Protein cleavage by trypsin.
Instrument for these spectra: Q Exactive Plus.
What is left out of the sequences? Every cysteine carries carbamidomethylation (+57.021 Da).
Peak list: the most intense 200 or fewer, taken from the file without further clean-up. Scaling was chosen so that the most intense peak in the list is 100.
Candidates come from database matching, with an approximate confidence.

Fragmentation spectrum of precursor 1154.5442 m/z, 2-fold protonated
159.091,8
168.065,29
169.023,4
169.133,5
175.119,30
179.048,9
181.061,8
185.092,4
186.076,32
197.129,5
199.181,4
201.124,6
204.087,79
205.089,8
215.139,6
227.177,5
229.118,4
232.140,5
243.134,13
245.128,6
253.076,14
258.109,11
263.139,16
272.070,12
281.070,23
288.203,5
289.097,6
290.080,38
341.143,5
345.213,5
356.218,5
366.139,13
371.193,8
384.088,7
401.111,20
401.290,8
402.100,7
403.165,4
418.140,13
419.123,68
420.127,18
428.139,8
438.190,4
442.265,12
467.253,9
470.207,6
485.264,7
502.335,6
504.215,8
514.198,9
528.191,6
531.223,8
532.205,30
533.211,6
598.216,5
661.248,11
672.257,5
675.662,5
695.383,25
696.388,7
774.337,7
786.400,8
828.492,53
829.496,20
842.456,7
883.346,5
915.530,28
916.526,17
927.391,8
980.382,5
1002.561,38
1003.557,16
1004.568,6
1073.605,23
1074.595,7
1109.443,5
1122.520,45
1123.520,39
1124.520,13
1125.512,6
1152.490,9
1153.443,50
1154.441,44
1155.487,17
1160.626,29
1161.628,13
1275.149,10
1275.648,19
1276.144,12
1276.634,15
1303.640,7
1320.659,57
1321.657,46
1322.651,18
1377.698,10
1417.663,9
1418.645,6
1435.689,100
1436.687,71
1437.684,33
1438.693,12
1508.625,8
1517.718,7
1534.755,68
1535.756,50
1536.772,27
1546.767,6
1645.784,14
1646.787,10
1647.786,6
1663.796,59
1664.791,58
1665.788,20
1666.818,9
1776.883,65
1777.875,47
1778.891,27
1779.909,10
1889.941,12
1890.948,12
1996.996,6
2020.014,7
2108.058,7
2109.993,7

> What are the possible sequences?
CQ[Deamidated]EILEVDCSASSPTQTLLR
Est. probability: 98%

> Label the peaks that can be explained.
  175.119 y1
  185.092 int. SP
  197.129 int. TL-H2O
  199.181 int. IL-CO
  201.124 int. EV-CO
  215.139 int. TL
  227.177 int. IL
  229.118 int. EV
  243.134 int. EI
  272.070 b2-H2O
  288.203 y2
  290.080 b2
  356.218 int. EIL
  401.111 b3-H2O
  401.290 y3
  402.100 b3-NH3
  419.123 b3
  420.127 b3 iso1
  485.264 int. Q[Deamidated]EIL
  502.335 y4
  504.215 a4
  514.198 b4-H2O
  532.205 b4
  533.211 b4 iso1
  774.337 b6
  828.492 y7
  829.496 y7 iso1
  915.530 y8
  916.526 y8 iso1
  1002.561 y9
  1003.557 y9 iso1
  1004.568 y9 iso2
  1073.605 y10
  1160.626 y11
  1161.628 y11 iso1
  1303.640 y12-NH3
  1320.659 y12
  1321.657 y12 iso1
  1322.651 y12 iso2
  1417.663 y13-H2O
  1418.645 y13-NH3
  1435.689 y13
  1436.687 y13 iso1
  1437.684 y13 iso2
  1438.693 y13 iso3
  1517.718 y14-NH3
  1534.755 y14
  1535.756 y14 iso1
  1536.772 y14 iso2
  1645.784 y15-H2O
  1646.787 y15-H2O iso1
  1647.786 y15-H2O iso2
  1663.796 y15
  1664.791 y15 iso1
  1665.788 y15 iso2
  1776.883 y16
  1777.875 y16 iso1
  1778.891 y16 iso2
  1779.909 y16 iso3

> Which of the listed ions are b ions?
b2, b3, b4 and b6.

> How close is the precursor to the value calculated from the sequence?
A theoretical m/z of 1154.5434 puts the error at +0.7 ppm.

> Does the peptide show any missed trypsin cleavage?
The peptide contains none.

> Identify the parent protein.
Uncharacterized protein (LOC101113728, A0AC11ESM5), residues 428 to 447; number of other genes with the same peptide: 1.